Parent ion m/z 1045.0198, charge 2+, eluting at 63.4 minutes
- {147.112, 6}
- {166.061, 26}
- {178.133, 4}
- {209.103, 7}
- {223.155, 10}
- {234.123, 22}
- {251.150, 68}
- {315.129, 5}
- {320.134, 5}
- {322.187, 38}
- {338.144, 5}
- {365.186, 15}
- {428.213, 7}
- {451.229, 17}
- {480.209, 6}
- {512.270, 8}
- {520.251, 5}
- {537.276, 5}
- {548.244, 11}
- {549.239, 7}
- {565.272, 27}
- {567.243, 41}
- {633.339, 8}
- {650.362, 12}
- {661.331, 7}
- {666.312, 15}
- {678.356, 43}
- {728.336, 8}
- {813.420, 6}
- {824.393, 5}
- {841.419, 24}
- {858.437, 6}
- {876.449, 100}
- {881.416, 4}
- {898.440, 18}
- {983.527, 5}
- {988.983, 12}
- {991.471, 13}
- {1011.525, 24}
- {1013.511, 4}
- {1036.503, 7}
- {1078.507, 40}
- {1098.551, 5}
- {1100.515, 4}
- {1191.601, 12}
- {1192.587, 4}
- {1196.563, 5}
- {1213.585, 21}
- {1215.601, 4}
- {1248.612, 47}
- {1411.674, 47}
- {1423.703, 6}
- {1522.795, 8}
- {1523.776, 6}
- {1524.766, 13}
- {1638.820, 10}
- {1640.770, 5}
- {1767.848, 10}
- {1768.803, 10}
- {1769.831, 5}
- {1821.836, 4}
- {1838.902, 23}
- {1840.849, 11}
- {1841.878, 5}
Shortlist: {"IHAENLYGISDPLVSDSMK": "very high, 99%"}
PTMs: none; Calculated mass: 2088.0198 Da; Backbone bonds with an ion: 15 of 18; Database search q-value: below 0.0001; Organism: Mus musculus; Measured neutral mass: 2088.025 Da
Fragment annotation:
147.112	y1
365.186	y3
480.209	y4
567.243	y5
666.312	y6
876.449	y8
991.471	y9
1078.507	y10
1191.601	y11
1248.612	y12
1411.674	y13
1524.766	y14
1767.848	y16
251.150	b2
322.187	b3
451.229	b4
565.272	b5
678.356	b6
841.419	b7
898.440	b8
1011.525	b9
1098.551	b10
1213.585	b11
1522.795	b14
858.437	y8-H2O
548.244	b5-NH3
661.331	b6-NH3
824.393	b7-NH3
881.416	b8-NH3
1196.563	b11-NH3
223.155	a2
537.276	a5
650.362	a6
813.420	a7
983.527	a9
1036.503	p-NH3^2+
209.103	internal HA
315.129	internal AEN
320.134	internal HAE-H2O
338.144	internal HAE
428.213	internal AENL
512.270	internal PLVSD

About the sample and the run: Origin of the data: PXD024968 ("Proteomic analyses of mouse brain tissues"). The biological material was derived from Mus musculus. The proteins underwent trypsin digestion. Tandem mass spectra were obtained on Q Exactive HF by means of HCD fragmentation.